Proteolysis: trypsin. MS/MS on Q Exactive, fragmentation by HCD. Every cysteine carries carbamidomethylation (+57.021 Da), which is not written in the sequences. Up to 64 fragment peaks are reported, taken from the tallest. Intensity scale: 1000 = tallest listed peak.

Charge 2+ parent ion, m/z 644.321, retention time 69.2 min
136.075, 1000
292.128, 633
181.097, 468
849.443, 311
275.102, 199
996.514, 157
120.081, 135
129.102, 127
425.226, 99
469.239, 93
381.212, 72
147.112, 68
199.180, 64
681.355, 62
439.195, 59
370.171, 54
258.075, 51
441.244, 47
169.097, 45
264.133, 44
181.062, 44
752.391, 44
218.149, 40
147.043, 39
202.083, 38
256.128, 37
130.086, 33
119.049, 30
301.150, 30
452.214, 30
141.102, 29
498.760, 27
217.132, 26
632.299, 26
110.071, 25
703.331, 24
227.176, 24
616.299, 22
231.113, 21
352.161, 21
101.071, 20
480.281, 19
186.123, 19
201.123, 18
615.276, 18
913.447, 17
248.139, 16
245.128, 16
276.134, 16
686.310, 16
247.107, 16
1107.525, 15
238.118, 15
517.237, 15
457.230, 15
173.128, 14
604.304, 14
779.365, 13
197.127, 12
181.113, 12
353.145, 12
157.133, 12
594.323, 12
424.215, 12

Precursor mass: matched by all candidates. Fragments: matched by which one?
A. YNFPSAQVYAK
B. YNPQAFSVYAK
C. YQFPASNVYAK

C (YQFPASNVYAK).

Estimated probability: 99%
Peak annotations:
| m/z | ion |
|---|---|
| 136.075 | imm. Y |
| 292.128 | b2 |
| 849.443 | y8 |
| 275.102 | b2-NH3 |
| 996.514 | y9 |
| 120.081 | imm. F |
| 129.102 | y1-H2O |
| 425.226 | y8(2+) |
| 469.239 | int(PASNV) |
| 381.212 | y3 |
| 147.112 | y1 |
| 681.355 | y6 |
| 439.195 | b3 |
| 370.171 | int(PASN) |
| 169.097 | int(PA) |
| 264.133 | a2 |
| 752.391 | y7 |
| 218.149 | y2 |
| 202.083 | int(SN) |
| 256.128 | int(PAS) |
| 130.086 | y1-NH3 |
| 301.150 | int(SNV) |
| 141.102 | int(PA-CO) |
| 498.760 | y9(2+) |
| 217.132 | int(FP-CO) |
| 632.299 | int(PASNVY) |
| 101.071 | imm. Q |
| 480.281 | y4 |
| 201.123 | y2-NH3 |
| 248.139 | int(QF-CO) |
| 245.128 | int(FP) |
| 276.134 | int(QF) |
| 238.118 | int(PAS-H2O) |
| 594.323 | y5 |